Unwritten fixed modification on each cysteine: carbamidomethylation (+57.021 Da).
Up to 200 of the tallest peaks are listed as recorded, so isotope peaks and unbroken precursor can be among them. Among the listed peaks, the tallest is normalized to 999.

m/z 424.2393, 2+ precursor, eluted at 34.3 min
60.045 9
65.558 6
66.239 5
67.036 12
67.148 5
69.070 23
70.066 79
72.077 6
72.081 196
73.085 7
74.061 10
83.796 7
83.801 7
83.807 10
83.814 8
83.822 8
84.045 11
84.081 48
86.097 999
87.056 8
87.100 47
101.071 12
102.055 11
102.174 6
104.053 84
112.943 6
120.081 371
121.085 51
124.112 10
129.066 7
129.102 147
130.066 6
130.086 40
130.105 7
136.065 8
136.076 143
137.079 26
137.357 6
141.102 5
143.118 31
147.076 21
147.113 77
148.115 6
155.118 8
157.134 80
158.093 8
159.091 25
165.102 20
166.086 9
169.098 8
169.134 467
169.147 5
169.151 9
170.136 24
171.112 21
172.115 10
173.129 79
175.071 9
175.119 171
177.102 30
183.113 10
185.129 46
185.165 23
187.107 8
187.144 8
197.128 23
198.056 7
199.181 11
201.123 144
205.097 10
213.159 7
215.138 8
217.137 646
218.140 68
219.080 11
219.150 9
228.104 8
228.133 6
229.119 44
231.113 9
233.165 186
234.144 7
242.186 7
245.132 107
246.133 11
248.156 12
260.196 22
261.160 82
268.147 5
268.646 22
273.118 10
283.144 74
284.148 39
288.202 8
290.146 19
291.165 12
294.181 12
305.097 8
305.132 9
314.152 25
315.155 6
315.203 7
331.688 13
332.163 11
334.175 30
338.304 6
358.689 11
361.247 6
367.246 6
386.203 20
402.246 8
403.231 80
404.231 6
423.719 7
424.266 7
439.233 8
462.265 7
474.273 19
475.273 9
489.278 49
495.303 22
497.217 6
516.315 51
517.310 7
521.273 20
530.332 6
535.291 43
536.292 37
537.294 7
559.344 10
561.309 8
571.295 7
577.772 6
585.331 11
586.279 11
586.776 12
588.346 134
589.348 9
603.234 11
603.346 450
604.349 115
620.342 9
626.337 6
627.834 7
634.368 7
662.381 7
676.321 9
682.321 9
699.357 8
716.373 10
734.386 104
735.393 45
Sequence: IMSILDR
Est. probability: 0.99
Modifications: none; Elemental formula: C36H66N10O11S; Calculated monoisotopic mass: 846.4633 Da; Precursor mass error: +0.9 ppm; Explained intensity: 50%; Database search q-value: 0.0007; Protein: K Homology domain-containing protein (PSYICH_LOCUS14399, A0A9P0D9W0); Residues: 295-301; Species: Psylliodes chrysocephalus; Neutral mass: 846.464 Da
Peak labels:
mz,ion
175.12,y1
290.15,y2
403.23,y3
516.32,y4
603.35,y5
734.39,y6
245.13,b2
332.16,b3
158.09,y1-NH3
273.12,y2-NH3
386.20,y3-NH3
585.33,y5-H2O
716.37,y6-H2O
358.69,y6-H2O^2
314.15,b3-H2O
217.14,a2
173.13,internal SI-CO
183.11,internal SI-H2O
201.12,internal SI
219.08,internal MS
229.12,internal LD
60.05,immonium S
86.10,immonium L/I
104.05,immonium M
87.10,immonium L/I iso1
218.14,a2 iso1
246.13,b2 iso1
315.16,b3-H2O iso1
404.23,y3 iso1
604.35,y5 iso1
735.39,y6 iso1

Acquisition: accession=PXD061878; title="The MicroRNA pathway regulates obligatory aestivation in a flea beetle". This sample is of Psylliodes chrysocephalus origin. The sample: material: whole body, adult females (pool of 4). Peptides were produced with trypsin as the protease. Fragment spectra were generated by HCD and measured on Q Exactive.